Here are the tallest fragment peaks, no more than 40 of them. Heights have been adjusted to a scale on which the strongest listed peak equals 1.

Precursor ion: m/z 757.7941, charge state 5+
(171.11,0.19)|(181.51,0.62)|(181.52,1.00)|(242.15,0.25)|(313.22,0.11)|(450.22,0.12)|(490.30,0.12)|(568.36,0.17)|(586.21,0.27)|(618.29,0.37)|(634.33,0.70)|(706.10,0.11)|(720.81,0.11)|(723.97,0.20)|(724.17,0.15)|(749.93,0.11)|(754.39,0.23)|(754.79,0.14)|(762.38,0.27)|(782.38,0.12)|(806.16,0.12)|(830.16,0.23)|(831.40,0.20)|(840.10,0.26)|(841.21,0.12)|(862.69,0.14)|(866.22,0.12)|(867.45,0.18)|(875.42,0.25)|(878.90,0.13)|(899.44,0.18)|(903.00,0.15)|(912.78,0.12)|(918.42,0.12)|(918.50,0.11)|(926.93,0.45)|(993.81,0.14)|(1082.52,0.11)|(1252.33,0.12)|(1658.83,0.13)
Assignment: GLAVKPIKGDALMFYSLKPDGSNDPASLHGSC[+57.0215]PTLK (90%)
Theoretical neutral mass: 3783.9328 Da | Error: +0.3 ppm | Intensity explained: 45% | Bond coverage: 9 of 35 | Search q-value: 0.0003 | From protein: procollagen-proline 4-dioxygenase (CHLRE_03g160200v5, A8J7D3) | Location: 199-234 | Organism: Chlamydomonas reinhardtii | Residues the ladder does not order: G1-L2, V4-K5, P6-D10, A11-L17, P19-D24, P25-L28, G30-K36
Assignments:
(171.11,0.19) [b2]|(181.51,0.62) [?]|(181.52,1.00) [?]|(242.15,0.25) [b3]|(313.22,0.11) [?]|(450.22,0.12) [y8++]|(490.30,0.12) [b10++]|(568.36,0.17) [?]|(586.21,0.27) [PDGSND internal]|(618.29,0.37) [y18+++]|(634.33,0.70) [y12++]|(706.10,0.11) [?]|(720.81,0.11) [?]|(723.97,0.20) [?]|(724.17,0.15) [?]|(749.93,0.11) [?]|(754.39,0.23) [p-NH3^5]|(754.79,0.14) [?]|(762.38,0.27) [y7]|(782.38,0.12) [?]|(806.16,0.12) [?]|(830.16,0.23) [?]|(831.40,0.20) [?]|(840.10,0.26) [b24+++]|(841.21,0.12) [?]|(862.69,0.14) [?]|(866.22,0.12) [?]|(867.45,0.18) [?]|(875.42,0.25) [?]|(878.90,0.13) [?]|(899.44,0.18) [y8]|(903.00,0.15) [b17++]|(912.78,0.12) [?]|(918.42,0.12) [y18-NH3++]|(918.50,0.11) [?]|(926.93,0.45) [y18++]|(993.81,0.14) [?]|(1082.52,0.11) [y10-NH3]|(1252.33,0.12) [?]|(1658.83,0.13) [y31++]

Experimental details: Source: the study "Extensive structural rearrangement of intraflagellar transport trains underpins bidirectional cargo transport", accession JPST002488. The sample comes from Chlamydomonas reinhardtii. The sample: strain: CC-4422 (dhc1b-3, mt+); genotype: dhc1b-3 temperature-sensitive dynein-2 heavy chain mutant; material: cilia; treatment: 34 °C for 10 hours, in situ DSSO cross-linking; medium: Tris-acetate-phosphate (TAP); extract: DSSO cross-linked peptides, size exclusion chromatography fraction; fraction: SEC B2. Digestion of the proteins employed trypsin. Instrument for these spectra: Orbitrap Eclipse.